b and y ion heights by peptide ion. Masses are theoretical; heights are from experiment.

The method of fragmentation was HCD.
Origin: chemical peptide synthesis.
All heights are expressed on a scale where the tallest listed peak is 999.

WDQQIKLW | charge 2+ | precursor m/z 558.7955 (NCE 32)
(205.0972, 999) [y1]
(302.1135, 290) [b2]
(318.1812, 589) [y2]
(408.2423, 20) [y6^2]
(430.1721, 230) [b3]
(446.2762, 769) [y3]
(456.7505, 20) [b7^2]
(558.2307, 260) [b4]
(559.3602, 280) [y4]
(671.3148, 200) [b5]
(687.4188, 150) [y5]
(815.4774, 170) [y6]
(912.4938, 240) [b7]
(930.5043, 400) [y7]

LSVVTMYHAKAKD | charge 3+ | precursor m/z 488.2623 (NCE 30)
(201.1234, 579) [b2]
(262.1397, 150) [y2]
(300.1918, 130) [b3]
(333.1768, 120) [y3]
(335.1876, 70) [y6^2]
(416.7192, 160) [y7^2]
(461.2718, 130) [y4]
(466.2390, 200) [b8^2]
(482.2395, 170) [y8^2]
(532.3090, 210) [y5]
(532.7633, 839) [y9^2]
(565.8050, 90) [b10^2]
(582.2975, 999) [y10^2]
(631.8317, 470) [y11^2]
(669.3679, 270) [y6]
(675.3477, 759) [y12^2]
(832.4312, 330) [y7]
(931.4706, 90) [b8]
(963.4717, 190) [y8]
(1064.5193, 340) [y9]
(1163.5878, 90) [y10]

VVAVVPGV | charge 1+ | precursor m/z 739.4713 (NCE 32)
(199.1441, 140) [b2]
(270.1812, 739) [b3]
(272.1605, 490) [y3]
(369.2496, 999) [b4]
(371.2289, 130) [y4]
(468.3181, 70) [b5]

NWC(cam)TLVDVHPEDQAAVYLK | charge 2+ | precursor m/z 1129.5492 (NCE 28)
(147.1128, 70) [y1]
(260.1969, 190) [y2]
(301.1295, 160) [b2]
(423.2602, 500) [y3]
(461.1602, 210) [b3]
(522.3286, 90) [y4]
(562.2078, 70) [b4]
(593.3657, 80) [y5]
(675.2919, 160) [b5]
(774.3604, 160) [b6]
(868.8885, 220) [b15^2]
(889.3873, 260) [b7]
(918.4227, 80) [b16^2]
(979.4880, 300) [y17^2]
(988.4557, 90) [b8]
(999.9543, 60) [b17^2]
(1072.5277, 70) [y18^2]
(1125.5146, 529) [b9]
(1133.5837, 999) [y10]
(1270.6426, 509) [y11]
(1369.7111, 200) [y12]
(1484.7380, 220) [y13]
(1797.9381, 60) [y16]

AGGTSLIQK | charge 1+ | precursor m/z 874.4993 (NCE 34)
(129.0659, 57) [b2]
(147.1128, 170) [y1]
(186.0873, 19) [b3]
(275.1714, 716) [y2]
(287.1350, 302) [b4]
(374.1670, 302) [b5]
(388.2554, 867) [y3]
(487.2511, 999) [b6]
(501.3395, 320) [y4]
(588.3715, 320) [y5]
(600.3351, 396) [b7]
(689.4192, 94) [y6]
(728.3937, 113) [b8]
(746.4407, 151) [y7]
(803.4622, 75) [y8]

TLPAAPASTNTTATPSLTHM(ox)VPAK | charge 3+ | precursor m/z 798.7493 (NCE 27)
(215.1390, 117) [b2]
(312.1918, 11) [b3]
(315.2027, 117) [y3]
(383.2289, 32) [b4]
(414.2711, 11) [y4]
(454.2660, 96) [b5]
(548.7946, 170) [y10^2]
(561.3065, 21) [y5]
(599.3184, 53) [y11^2]
(634.8370, 11) [y12^2]
(698.3654, 43) [y6]
(735.8847, 11) [y14^2]
(792.9061, 21) [y15^2]
(799.4131, 106) [y7]
(843.4300, 43) [y16^2]
(886.9460, 74) [y17^2]
(922.4645, 53) [y18^2]
(970.9910, 999) [y19^2]
(999.5292, 21) [y9]
(1006.5095, 170) [y20^2]
(1042.0281, 64) [y21^2]
(1090.5544, 287) [y22^2]
(1096.5819, 244) [y10]
(1197.6296, 64) [y11]
(1268.6667, 53) [y12]
(1369.7144, 21) [y13]
(1470.7621, 11) [y14]

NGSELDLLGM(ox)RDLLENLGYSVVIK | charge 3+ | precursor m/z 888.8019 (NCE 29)
(147.1128, 250) [y1]
(172.0717, 596) [b2]
(259.1037, 230) [b3]
(260.1969, 423) [y2]
(359.2653, 269) [y3]
(388.1463, 327) [b4]
(458.3337, 77) [y4]
(501.2303, 115) [b5]
(545.3657, 192) [y5]
(616.2573, 173) [b6]
(617.8557, 38) [y11^2]
(659.3088, 269) [b12^2]
(708.4291, 173) [y6]
(715.8508, 115) [b13^2]
(729.3414, 192) [b7]
(765.4505, 980) [y7]
(772.3929, 38) [b14^2]
(809.9618, 115) [y14^2]
(836.9142, 58) [b15^2]
(842.4254, 154) [b8]
(878.5346, 288) [y8]
(883.4795, 269) [y15^2]
(899.4469, 38) [b9]
(911.9902, 999) [y16^2]
(950.4777, 135) [b17^2]
(968.5322, 577) [y17^2]
(992.5775, 500) [y9]
(1025.0742, 327) [y18^2]
(1082.5878, 768) [y19^2]
(1121.6201, 384) [y10]
(1139.1298, 403) [y20^2]
(1203.6511, 327) [y21^2]
(1234.7042, 173) [y11]
(1247.1671, 135) [y22^2]
(1275.6779, 58) [y23^2]
(1347.7882, 58) [y12]
(1462.8152, 58) [y13]

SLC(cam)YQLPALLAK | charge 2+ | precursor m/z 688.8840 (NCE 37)
(147.1128, 150) [y1]
(201.1234, 290) [b2]
(218.1499, 340) [y2]
(306.7076, 10) [y6^2]
(331.2340, 290) [y3]
(361.1540, 340) [b3]
(444.3181, 180) [y4]
(515.3552, 60) [y5]
(524.2173, 20) [b4]
(612.4079, 999) [y6]
(725.4920, 300) [y7]
(853.5505, 110) [y8]
(1016.6139, 110) [y9]
(1176.6445, 40) [y10]

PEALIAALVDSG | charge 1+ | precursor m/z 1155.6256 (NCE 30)
(227.1026, 220) [b2]
(278.0983, 10) [y3]
(298.1397, 759) [b3]
(377.1667, 10) [y4]
(411.2238, 999) [b4]
(490.2508, 10) [y5]
(524.3079, 440) [b5]
(595.3450, 529) [b6]
(632.3250, 20) [y7]
(666.3821, 949) [b7]
(779.4662, 310) [b8]
(878.5346, 70) [b9]
(993.5615, 40) [b10]
(1080.5935, 10) [b11]

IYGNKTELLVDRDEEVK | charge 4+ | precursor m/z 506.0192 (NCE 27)
(147.1128, 40) [y1]
(246.1812, 100) [y2]
(277.1547, 50) [b2]
(388.2009, 20) [y6^2]
(495.2485, 30) [y8^2]
(504.2664, 10) [y4]
(525.2859, 30) [y13^3]
(551.7906, 40) [y9^2]
(563.3002, 40) [y14^3]
(576.3140, 50) [b5]
(582.3074, 709) [y15^3]
(608.3326, 50) [y10^2]
(636.6618, 999) [y16^3]
(672.8539, 40) [y11^2]
(723.3777, 110) [y12^2]
(787.4252, 30) [y13^2]
(872.9574, 10) [y15^2]

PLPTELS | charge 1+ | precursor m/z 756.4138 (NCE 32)
(106.0499, 40) [y1]
(211.1441, 200) [b2]
(219.1339, 40) [y2]
(308.1969, 30) [b3]
(348.1765, 70) [y3]
(409.2445, 50) [b4]
(449.2242, 20) [y4]
(538.2871, 180) [b5]
(546.2770, 999) [y5]
(651.3712, 140) [b6]
(659.3610, 80) [y6]

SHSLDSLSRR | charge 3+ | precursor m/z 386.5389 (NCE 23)
(175.1190, 20) [y1]
(225.0982, 270) [b2]
(309.6877, 260) [y5^2]
(312.1302, 20) [b3]
(367.2012, 10) [y6^2]
(423.7432, 80) [y7^2]
(467.2592, 999) [y8^2]
(535.7887, 20) [y9^2]
(540.2413, 60) [b5]

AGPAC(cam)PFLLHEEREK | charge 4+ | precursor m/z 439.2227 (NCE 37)
(129.0659, 160) [b2]
(147.1128, 100) [y1]
(226.1186, 410) [b3]
(276.4717, 10) [y6^3]
(281.1532, 10) [y4^2]
(297.1557, 240) [b4]
(414.2039, 999) [y6^2]
(432.2565, 120) [y3]
(457.1864, 90) [b5]
(470.7460, 310) [y7^2]
(527.2880, 210) [y8^2]
(561.2991, 350) [y4]
(600.8222, 210) [y9^2]
(649.3486, 330) [y10^2]
(690.3417, 699) [y5]
(701.3076, 40) [b7]
(827.4006, 749) [y6]
(940.4847, 420) [y7]
(1053.5687, 180) [y8]
(1200.6372, 60) [y9]
(1297.6899, 60) [y10]

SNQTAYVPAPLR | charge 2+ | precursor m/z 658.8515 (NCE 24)
(175.1190, 20) [y1]
(202.0822, 70) [b2]
(330.1408, 100) [b3]
(385.2558, 70) [y3]
(431.1885, 110) [b4]
(456.2929, 30) [y4]
(502.2256, 120) [b5]
(553.3456, 999) [y5]
(558.3140, 70) [y10^2]
(652.4141, 290) [y6]
(665.2889, 80) [b6]
(764.3574, 130) [b7]
(815.4774, 549) [y7]
(886.5145, 310) [y8]
(932.4472, 10) [b9]
(987.5622, 290) [y9]
(1115.6207, 40) [y10]